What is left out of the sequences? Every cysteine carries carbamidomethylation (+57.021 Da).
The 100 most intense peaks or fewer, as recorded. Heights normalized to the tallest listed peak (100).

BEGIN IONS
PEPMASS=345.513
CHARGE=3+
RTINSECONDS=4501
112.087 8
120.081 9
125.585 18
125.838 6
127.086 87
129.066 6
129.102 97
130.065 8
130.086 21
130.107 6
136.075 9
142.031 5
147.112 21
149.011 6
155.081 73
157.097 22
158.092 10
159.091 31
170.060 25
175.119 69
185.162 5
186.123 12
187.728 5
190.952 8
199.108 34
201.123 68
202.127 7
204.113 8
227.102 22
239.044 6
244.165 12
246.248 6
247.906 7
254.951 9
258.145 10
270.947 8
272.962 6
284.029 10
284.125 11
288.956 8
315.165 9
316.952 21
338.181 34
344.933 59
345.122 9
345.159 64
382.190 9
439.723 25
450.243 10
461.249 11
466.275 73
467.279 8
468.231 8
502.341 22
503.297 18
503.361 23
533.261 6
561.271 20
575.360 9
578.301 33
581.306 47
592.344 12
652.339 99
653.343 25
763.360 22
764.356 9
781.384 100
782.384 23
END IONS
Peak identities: 175.119 (y1+), 338.181 (y2+), 466.275 (y3+), 581.306 (y4+), 652.339 (y5+), 781.384 (y6+), 439.723 (y7++), 468.231 (y8++), 157.097 (b2+), 158.092 (y1-NH3+), 382.190 (y6-H2O++), 129.102 (a2+), 127.086 (int(GP-CO)), 155.081 (int(GP)), 199.108 (int(PE-CO)), 227.102 (int(PE)), 284.125 (int(GPE)), 315.165 (int(ADK)), 112.087 (Imm-R-NH3), 136.075 (Imm-Y), 130.107 (a2+ M+1), 467.279 (y3+ M+1), 653.343 (y5+ M+1), 782.384 (y6+ M+1)
Possible identities:
1. VGPEADKYR | very high, 99%
Modified residues: none; Formula: C45H71N13O15; Explained intensity: 57%; Measured neutral mass: 1033.517 Da

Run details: The study covers Mycobacterium tuberculosis and Homo sapiens. Experimental condition: material: blood plasma; extract: FASP tryptic digest. Protein cleavage by trypsin. MS/MS on Q Exactive, fragmentation by HCD.